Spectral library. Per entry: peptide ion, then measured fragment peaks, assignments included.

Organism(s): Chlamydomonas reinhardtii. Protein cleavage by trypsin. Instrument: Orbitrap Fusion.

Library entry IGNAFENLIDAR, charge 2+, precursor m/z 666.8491
171.113|14 b2
171.787|11
239.095|10
246.156|46 y2
271.612|11
285.156|29 b3
295.743|11
328.198|13
355.070|21
359.028|100
361.183|25 y3
361.430|10
366.534|11
392.543|10
410.830|11
429.088|43
458.071|11
458.239|10
463.569|12
474.268|12 y4
475.396|12
576.225|11
587.351|17 y5
701.394|30 y6
742.359|13
830.437|46 y7
846.742|11
901.030|12
953.356|11
977.505|64 y8
1048.544|16 y9
1055.343|11
1062.767|11
1138.401|11
1185.356|11
1198.484|11
1210.703|10
1219.607|22 y11
1257.681|11
1332.029|12
Certainty: 0.99